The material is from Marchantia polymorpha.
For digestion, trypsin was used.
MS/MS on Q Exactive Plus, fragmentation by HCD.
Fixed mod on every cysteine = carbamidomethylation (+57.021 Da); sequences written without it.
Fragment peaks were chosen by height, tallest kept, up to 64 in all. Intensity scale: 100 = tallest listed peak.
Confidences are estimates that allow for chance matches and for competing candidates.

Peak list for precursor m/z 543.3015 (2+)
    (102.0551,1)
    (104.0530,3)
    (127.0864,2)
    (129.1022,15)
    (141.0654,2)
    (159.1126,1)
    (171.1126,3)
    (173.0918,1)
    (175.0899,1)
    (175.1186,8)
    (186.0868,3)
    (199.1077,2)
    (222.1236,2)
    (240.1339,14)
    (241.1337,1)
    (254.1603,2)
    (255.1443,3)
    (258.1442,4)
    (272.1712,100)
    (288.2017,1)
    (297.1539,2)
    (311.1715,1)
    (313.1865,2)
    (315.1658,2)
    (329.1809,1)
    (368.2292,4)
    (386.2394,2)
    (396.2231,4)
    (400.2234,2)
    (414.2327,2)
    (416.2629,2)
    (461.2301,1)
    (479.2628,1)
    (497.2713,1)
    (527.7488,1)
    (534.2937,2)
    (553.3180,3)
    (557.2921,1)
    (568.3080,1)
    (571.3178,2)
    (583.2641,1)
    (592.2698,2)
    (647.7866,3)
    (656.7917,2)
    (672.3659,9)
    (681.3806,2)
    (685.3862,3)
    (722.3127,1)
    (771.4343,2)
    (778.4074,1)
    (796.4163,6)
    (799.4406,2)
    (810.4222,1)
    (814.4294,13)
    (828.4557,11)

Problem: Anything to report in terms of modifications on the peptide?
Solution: No, none to report.

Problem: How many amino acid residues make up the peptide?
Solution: 10 residues.

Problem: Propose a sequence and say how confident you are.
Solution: EKGVTALDPR, very high, 99%

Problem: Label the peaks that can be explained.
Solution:
102.06 a(1)
173.09 TA internal
175.12 y(1)
240.13 b(2)-18
254.16 y(2)-18
255.14 y(2)-17
258.14 b(2)
272.17 y(2)
297.15 b(3)-18
315.17 b(3)
329.18 GVTA internal
386.24 a(4)
396.22 b(4)-18
414.23 b(4)
497.27 b(5)-18
534.29 p-18^2+
568.31 b(6)-18
571.32 y(5)
672.37 y(6)
771.43 y(7)
796.42 b(8)-18
814.43 b(8)
828.46 y(8)

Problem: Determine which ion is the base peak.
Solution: It is y(2) at m/z 272.1712: the last 2 residues (PR), charge 1+.